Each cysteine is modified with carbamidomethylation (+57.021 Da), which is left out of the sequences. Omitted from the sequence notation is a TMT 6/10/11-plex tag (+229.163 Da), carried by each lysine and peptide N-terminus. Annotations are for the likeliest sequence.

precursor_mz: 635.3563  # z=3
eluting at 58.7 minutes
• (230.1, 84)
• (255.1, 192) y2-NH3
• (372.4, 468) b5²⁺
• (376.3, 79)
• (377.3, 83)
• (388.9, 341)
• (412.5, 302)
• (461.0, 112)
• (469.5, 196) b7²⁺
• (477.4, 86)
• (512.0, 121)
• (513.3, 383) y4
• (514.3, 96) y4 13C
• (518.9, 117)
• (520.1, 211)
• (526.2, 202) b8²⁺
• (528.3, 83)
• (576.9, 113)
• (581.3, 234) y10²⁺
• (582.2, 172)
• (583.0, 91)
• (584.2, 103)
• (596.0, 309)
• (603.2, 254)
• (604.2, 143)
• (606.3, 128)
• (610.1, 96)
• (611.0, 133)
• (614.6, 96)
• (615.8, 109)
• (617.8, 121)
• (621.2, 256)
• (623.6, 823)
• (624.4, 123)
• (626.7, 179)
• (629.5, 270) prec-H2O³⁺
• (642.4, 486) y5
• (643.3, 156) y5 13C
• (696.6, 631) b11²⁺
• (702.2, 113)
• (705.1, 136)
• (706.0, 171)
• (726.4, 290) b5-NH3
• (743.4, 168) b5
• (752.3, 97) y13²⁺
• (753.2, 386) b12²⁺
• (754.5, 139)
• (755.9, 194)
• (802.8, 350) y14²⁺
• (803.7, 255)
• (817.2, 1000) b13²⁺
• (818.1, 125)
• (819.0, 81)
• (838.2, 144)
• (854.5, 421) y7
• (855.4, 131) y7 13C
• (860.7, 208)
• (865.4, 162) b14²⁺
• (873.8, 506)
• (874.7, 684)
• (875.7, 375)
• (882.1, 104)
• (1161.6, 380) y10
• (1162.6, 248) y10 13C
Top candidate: ATGQRPPIPDELQPR
Conf.: near certain
Other candidates: n/a
Mods: only the fixed ones
Monoisotopic mass: 1903.0478 Da
Mass error: -0.4 ppm
Bonds covered: 10 of 14
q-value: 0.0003
From protein: 1-phosphatidylinositol 4,5-bisphosphate phosphodiesterase eta-2 (PLCH2, O75038)
Stretches of unproven order: G3-R5, P9-D10

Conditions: Biological source: Homo sapiens. Peptides were generated by digestion with trypsin. The measurements used Orbitrap Fusion Lumos as the mass spectrometer and CID for fragmentation. Expect fragment mass errors of up to 0.5 m/z.